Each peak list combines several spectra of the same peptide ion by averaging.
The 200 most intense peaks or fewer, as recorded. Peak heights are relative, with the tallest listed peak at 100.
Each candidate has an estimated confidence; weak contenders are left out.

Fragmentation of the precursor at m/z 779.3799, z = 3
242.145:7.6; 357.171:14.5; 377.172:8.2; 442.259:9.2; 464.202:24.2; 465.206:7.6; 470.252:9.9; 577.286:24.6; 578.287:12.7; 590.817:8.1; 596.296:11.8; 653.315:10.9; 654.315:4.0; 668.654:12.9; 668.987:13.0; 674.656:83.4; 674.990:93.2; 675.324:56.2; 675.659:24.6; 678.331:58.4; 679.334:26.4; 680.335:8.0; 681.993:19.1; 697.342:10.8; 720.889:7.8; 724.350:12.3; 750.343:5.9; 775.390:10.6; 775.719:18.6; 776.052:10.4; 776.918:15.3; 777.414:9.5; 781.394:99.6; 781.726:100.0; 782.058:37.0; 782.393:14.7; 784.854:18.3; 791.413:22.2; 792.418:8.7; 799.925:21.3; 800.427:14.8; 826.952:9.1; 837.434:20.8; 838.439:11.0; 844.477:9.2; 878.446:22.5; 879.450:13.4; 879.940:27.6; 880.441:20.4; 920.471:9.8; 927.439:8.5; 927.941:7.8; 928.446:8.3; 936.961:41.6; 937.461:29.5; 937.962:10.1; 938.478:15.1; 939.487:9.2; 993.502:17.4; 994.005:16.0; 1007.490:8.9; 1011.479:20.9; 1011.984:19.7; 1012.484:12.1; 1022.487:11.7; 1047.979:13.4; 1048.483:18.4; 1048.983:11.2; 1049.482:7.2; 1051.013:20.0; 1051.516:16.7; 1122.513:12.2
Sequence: LQPQGEALTFEDESLTLSDSR (99%)
Molecular formula: C99H158N26O39; Calculated mass: 2335.1179 Da; Explained intensity: 29%; Backbone bonds with an ion: 13 of 20; Residues whose order the peaks leave open: L1-Q2, P3-E6, F10-E11, D19-R21
Matched peaks: {"678.331": "y6+", "679.334": "y6+ 13C", "577.286": "y5+", "464.202": "y4+", "878.446": "y8+", "791.413": "y7+", "837.434": "b8+", "1048.483": "y19++ 13C", "938.478": "b9+", "1047.979": "y19++", "879.450": "y8+ 13C", "578.287": "y5+ 13C", "724.350": "b7+", "1122.513": "y10+", "596.296": "int(PQGEAL)", "1048.983": "y19++ 13C2", "838.439": "b8+ 13C", "653.315": "b6+", "920.471": "b9-H2O+", "939.487": "b9+ 13C", "1007.490": "y9+", "792.418": "y7+ 13C", "377.172": "y3+", "680.335": "y6+ 13C2", "242.145": "b2+", "465.206": "y4+ 13C", "1049.482": "y19++ 13C3", "750.343": "y13++", "654.315": "b6+ 13C"}

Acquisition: The sample under study is from Zea mays. Fragmentation used: CID.